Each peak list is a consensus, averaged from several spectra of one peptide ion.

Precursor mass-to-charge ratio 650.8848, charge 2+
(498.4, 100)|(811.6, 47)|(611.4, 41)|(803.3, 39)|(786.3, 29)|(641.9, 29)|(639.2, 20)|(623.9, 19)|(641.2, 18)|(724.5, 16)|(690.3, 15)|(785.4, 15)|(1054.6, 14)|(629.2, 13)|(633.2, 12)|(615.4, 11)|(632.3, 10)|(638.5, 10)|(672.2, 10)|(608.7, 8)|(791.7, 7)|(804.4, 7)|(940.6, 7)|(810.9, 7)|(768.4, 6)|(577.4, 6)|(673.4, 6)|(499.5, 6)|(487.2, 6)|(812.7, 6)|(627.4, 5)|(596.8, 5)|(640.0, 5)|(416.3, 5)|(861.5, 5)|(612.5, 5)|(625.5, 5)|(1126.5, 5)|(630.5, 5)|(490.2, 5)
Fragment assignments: b4+ (490.2) | y4+ (498.4) | y4+ isotope (499.5) | y5+ (611.4) | y5+ isotope (612.5) | parent-H2O++ (641.9) | b6+ (690.3) | y6+ (724.5) | b7-H2O+ (785.4) | b7-NH3+ (786.3) | b7+ (803.3) | b7+ isotope (804.4) | y7+ (811.6) | y7+ isotope (812.7) | y8+ (940.6) | y9+ (1054.6) | b10+ (1126.5)
ID: FVNESLIPILR
Estimated confidence: very strong
Next best: none close
Formula: C61H101N15O16 | Theoretical neutral mass: 1299.7551 Da | Protein: Conserved oligomeric Golgi complex subunit 4 (cog4, O74990) | Organism: Schizosaccharomyces pombe | Residues whose order the peaks leave open: F1-V2, P8-L10

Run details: The sample was obtained from Schizosaccharomyces pombe. Precursor fragmentation: CID. Expect fragment mass errors of up to 0.5 m/z.